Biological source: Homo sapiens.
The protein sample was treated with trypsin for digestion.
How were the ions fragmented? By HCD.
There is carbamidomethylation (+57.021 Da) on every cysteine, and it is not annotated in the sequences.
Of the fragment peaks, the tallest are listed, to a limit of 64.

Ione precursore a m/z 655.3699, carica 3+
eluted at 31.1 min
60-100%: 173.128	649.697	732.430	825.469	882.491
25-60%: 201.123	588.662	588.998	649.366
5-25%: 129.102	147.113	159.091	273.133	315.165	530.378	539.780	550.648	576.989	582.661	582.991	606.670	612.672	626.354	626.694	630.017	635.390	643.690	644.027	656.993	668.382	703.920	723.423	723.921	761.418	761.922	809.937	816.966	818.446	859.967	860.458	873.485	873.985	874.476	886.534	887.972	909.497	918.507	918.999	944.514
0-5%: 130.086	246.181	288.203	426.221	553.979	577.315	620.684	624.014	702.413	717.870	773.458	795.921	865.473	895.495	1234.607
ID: SLNWGHRVQLQDRKVK
Reliability: 99%
Next best: none close
Calculated monoisotopic mass: 1963.0864 Da
Precursor error: +0.7 ppm
Share of listed intensity explained: 75%
Species: Homo sapiens
Observed mass: 1963.088 Da
Stretches of unproven order: V8-Q9, Q11-D12
Peaks accounted for: {"129.102": "y1-H2O", "130.086": "y1-NH3", "147.113": "y1", "159.091": "Imm-W", "173.128": "a2", "201.123": "b2", "246.181": "y2", "315.165": "b3", "426.221": "b7²⁺", "530.378": "y4", "539.780": "b9²⁺", "550.648": "y13³⁺", "588.662": "y14³⁺", "588.998": "y14³⁺ M+1", "626.354": "y15³⁺", "626.694": "y15³⁺ M+1", "635.390": "y10²⁺", "649.366": "precursor-H2O³⁺", "649.697": "precursor-NH3³⁺", "703.920": "y11²⁺", "717.870": "b12²⁺", "723.423": "y12-H2O²⁺", "723.921": "y12-NH3²⁺", "732.430": "y12²⁺", "773.458": "y6", "795.921": "b13²⁺", "825.469": "y13²⁺", "859.967": "b14²⁺", "873.485": "y14-H2O²⁺", "873.985": "y14-NH3²⁺", "882.491": "y14²⁺", "909.497": "b15²⁺"}